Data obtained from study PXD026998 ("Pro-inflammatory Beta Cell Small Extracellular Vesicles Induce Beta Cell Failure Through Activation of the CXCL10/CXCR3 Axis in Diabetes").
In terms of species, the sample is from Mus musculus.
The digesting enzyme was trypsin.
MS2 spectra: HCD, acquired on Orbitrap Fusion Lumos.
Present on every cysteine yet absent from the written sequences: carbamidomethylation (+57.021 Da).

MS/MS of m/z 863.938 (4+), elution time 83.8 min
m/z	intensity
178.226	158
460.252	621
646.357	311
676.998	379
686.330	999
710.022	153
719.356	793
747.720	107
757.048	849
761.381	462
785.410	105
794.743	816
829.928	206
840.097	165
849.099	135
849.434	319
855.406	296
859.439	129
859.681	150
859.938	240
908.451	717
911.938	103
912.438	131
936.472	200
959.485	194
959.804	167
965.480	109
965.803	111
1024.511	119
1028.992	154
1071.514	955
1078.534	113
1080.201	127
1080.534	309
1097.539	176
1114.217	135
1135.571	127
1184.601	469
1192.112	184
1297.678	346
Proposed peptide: LTSLSDRYVSHFETDGPHVLLYFDSVPTTR
Reliability: 0.60
Measured neutral mass: 3451.723 Da
Ion assignments: y17++ at 959.485; y19++ +FE at 1097.539; y28+++ at 1080.201; b8+ at 936.472; b19++ at 1071.514; b21++ +LL at 1184.601; precursor-H2O++++ at 859.439; precursor-NH3++++ at 859.681; precursor-NH3++++ isotope at 859.938; y28+++ isotope at 1080.534